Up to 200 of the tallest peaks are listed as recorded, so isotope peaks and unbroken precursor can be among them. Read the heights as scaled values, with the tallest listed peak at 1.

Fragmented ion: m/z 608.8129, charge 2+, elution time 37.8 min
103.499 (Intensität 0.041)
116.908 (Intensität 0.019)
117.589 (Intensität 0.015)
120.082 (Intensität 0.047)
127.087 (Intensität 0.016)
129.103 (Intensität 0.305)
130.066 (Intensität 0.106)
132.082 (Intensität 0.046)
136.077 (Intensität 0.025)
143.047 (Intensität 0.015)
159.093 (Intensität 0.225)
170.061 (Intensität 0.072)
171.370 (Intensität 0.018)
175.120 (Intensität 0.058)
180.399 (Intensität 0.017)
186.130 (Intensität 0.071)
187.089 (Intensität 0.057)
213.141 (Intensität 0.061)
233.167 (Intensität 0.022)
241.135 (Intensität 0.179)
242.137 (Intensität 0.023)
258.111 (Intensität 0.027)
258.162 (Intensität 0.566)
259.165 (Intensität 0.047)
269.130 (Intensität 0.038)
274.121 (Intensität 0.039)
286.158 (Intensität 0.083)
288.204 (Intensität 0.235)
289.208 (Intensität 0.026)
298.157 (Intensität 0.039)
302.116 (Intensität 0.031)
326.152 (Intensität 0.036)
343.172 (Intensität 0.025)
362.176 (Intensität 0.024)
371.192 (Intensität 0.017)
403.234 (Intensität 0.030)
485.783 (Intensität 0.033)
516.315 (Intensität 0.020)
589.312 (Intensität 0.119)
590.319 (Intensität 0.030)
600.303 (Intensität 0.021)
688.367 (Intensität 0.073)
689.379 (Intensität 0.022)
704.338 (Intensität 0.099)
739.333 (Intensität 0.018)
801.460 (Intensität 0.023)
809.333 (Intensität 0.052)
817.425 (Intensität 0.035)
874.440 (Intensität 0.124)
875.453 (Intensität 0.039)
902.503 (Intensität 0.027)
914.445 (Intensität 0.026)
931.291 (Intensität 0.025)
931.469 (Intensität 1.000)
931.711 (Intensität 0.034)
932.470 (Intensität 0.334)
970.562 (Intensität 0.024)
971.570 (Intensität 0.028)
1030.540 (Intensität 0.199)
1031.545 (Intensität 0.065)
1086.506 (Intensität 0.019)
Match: WVGGIDWDLR (confident)
Formula: C57H81N15O15 | Precursor error: +6.2 ppm | Intensity explained: 65% | Cleavages seen: 9 of 9 | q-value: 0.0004
Fragment ions:
159.093	Imm-W
175.120	y1+
258.162	a2+
259.165	a2+ M+1
274.121	internal DW-CO
286.158	b2+
288.204	y2+
289.208	y2+ M+1
302.116	internal DW
403.234	y3+
589.312	y4+
590.319	y4+ M+1
600.303	parent-NH3++
704.338	y5+
817.425	y6+
874.440	y7+
914.445	y8-NH3+
931.469	y8+
932.470	y8+ M+1
1030.540	y9+
1031.545	y9+ M+1

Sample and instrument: Sample species: Desulfofundulus sp. TPOSR. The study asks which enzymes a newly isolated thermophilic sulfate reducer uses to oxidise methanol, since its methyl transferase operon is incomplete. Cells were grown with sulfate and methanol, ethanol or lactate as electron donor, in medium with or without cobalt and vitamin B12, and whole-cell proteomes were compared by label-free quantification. Conditions of this sample: strain: TPOSR (DSM 110707); genome: GCF_011393055.1; material: cells; treatment: methanol (20 mM) as electron donor; time: mid-exponential phase. Proteins were proteolysed with trypsin. Note that the data were acquired on Orbitrap Exploris 480 with HCD fragmentation.